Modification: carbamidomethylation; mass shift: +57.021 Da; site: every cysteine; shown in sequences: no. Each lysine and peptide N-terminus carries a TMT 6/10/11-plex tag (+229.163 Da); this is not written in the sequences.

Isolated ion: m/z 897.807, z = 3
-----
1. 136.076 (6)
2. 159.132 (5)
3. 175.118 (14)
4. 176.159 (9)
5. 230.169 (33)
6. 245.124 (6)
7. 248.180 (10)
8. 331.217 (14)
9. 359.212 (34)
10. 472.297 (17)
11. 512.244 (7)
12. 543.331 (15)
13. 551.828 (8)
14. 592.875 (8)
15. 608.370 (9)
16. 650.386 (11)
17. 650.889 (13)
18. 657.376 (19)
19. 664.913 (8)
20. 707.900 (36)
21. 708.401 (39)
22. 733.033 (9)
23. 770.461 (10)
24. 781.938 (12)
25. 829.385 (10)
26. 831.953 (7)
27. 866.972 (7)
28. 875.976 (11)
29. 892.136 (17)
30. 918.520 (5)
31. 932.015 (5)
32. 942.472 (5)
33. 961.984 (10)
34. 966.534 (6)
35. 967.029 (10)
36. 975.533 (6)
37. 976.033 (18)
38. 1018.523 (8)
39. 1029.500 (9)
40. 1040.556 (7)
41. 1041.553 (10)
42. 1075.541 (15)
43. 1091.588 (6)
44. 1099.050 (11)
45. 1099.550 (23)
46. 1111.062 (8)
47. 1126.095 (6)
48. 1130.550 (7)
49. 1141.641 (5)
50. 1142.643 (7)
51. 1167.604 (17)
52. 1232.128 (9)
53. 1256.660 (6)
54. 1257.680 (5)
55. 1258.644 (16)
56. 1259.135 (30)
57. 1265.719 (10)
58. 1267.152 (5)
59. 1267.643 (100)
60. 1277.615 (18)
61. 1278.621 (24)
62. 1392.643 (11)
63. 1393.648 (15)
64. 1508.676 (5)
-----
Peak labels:
708.401 b9++ iso1
707.900 b9++
359.212 b1
230.169 whole tag
1278.621 y11 iso1
657.376 b4
1277.615 y11
892.136 precursor-NH3+++
472.297 b2
543.331 b3
1393.648 y12 iso1
175.118 y1
331.217 a1
650.889 b8++ iso1
1392.643 y12
650.386 b8++
770.461 b5
967.029 b14-H2O++ iso1
829.385 y7
1029.500 y9
592.875 b7++
512.244 y4
1130.550 y10
831.953 b11++
975.533 b14++
136.076 Imm-Y
245.124 y2-NH3
966.534 b14-H2O++
932.015 b13++
942.472 y8
Suggested sequence: ELANLGKDDFTSLSMVSYSR
Probability: 99%
Molecular formula: C112[13C]8H193N27[15N]2O38S; Monoisotopic mass: 2690.3991 Da; Explained intensity: 50%; Backbone bonds with an ion: 15 of 19; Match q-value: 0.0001; Residues the ladder does not order: G6-K7, M15-V16, S17-S19

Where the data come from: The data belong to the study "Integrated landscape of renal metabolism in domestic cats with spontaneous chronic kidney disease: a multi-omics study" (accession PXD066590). Source species: Felis catus. Sample details: material: kidney medulla. Digestion of the proteins employed trypsin. Analysis was carried out on Orbitrap Fusion Lumos.